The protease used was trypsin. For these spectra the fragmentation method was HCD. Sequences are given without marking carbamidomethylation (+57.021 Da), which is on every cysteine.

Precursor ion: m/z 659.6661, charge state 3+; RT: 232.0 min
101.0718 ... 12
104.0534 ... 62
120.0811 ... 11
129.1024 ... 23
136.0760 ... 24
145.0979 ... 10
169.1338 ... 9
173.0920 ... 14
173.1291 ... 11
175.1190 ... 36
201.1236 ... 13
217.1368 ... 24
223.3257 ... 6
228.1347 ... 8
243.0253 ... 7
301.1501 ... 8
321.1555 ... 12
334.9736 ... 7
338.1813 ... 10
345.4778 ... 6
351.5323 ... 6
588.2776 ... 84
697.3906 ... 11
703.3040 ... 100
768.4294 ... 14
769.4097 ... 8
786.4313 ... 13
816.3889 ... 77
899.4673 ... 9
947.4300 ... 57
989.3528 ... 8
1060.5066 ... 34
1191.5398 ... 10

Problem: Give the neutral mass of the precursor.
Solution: With 1.00728 as the proton mass, (m/z − 1.00728) × 3 = 1975.976 Da.

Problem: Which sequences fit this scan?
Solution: TAQLTSLAMLMLDSYYR (near certain, 99%)

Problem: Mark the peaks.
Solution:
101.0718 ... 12 imm(Q)
104.0534 ... 62 imm(M)
120.0811 ... 11 ?
129.1024 ... 23 ?
136.0760 ... 24 imm(Y)
145.0979 ... 10 a2
169.1338 ... 9 ?
173.0920 ... 14 b2
173.1291 ... 11 internal-SL-28
175.1190 ... 36 y1
201.1236 ... 13 internal-SL
217.1368 ... 24 ?
223.3257 ... 6 ?
228.1347 ... 8 ?
243.0253 ... 7 ?
301.1501 ... 8 b3
321.1555 ... 12 y2-17
334.9736 ... 7 ?
338.1813 ... 10 y2
345.4778 ... 6 ?
351.5323 ... 6 ?
588.2776 ... 84 y4
697.3906 ... 11 b7-18
703.3040 ... 100 y5
768.4294 ... 14 b8-18
769.4097 ... 8 b8-17
786.4313 ... 13 b8
816.3889 ... 77 y6
899.4673 ... 9 b9-18
947.4300 ... 57 y7
989.3528 ... 8 ?
1060.5066 ... 34 y8
1191.5398 ... 10 ?

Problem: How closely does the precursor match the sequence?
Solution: Taking 659.6655 as the calculated m/z, the error equals +0.9 ppm.

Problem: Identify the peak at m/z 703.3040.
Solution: That peak, m/z 703.3040, is y5: the last 5 residues (DSYYR), charge 1+.

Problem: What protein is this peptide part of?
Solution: Phosphatidylinositol-3-phosphate phosphatase MTMR1 (MTMR1, Q13613), residues 445 to 461.